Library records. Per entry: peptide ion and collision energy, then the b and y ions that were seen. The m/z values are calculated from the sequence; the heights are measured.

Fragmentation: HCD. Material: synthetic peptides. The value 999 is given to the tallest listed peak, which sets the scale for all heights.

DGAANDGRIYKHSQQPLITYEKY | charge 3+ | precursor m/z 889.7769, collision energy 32
173.056	285 b2
182.081	143 y1
244.093	999 b3
310.176	981 y2
315.130	89 b4
439.219	196 y3
544.200	89 b6
602.282	143 y4
649.815	54 b12^2+
693.331	89 b13^2+
703.330	232 y5
753.883	71 y12^2+
757.361	268 b14^2+
816.414	89 y6
821.390	785 b15^2+
869.916	143 b16^2+
870.406	232 b9
926.458	589 b17^2+
983.000	446 b18^2+
1026.551	321 y8
1115.056	196 b20^2+
1161.565	357 b11
1179.577	375 b21^2+
1298.624	54 b12

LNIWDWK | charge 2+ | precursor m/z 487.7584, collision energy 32
147.113	320 y1
228.134	999 b2
333.192	949 y2
341.218	70 b3
374.195	20 y5^2+
448.219	430 y3
634.298	609 y4
747.382	470 y5
861.425	360 y6

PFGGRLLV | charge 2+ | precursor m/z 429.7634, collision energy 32
118.086	10 y1
245.128	50 b2
371.224	20 b7^2+
557.377	30 y5
614.398	819 y6
628.357	10 b6
761.467	999 y7

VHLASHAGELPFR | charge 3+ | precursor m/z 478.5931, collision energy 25
175.119	34 y1
210.124	23 y3^2+
237.135	556 b2
323.177	329 b6^2+
350.219	91 b3
358.696	136 b7^2+
387.206	57 b8^2+
395.216	11 y7^2+
419.240	204 y3
451.728	148 b9^2+
463.746	125 y8^2+
507.262	136 y9^2+
508.270	57 b10^2+
532.324	102 y4
542.780	216 y10^2+
599.322	999 y11^2+
645.347	23 b6
661.367	45 y5
667.852	79 y12^2+
718.388	261 y6
789.425	159 y7

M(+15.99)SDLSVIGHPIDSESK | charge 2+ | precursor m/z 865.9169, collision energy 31
147.113	125 y1
234.145	265 y2
235.075	187 b2
350.102	406 b3
363.187	31 y3
450.219	219 y4
463.186	187 b4
550.218	125 b5
565.246	156 y5
649.286	140 b6
691.370	125 y13^2+
748.883	94 y14^2+
775.383	999 y7
792.399	47 y15^2+
792.864	31 b15^2+
819.392	47 b8
912.442	265 y8
956.451	265 b9
969.464	890 y9
1082.548	640 y10
1181.616	234 y11
1268.648	437 y12
1281.614	94 b12
1381.732	109 y13
1497.689	47 b14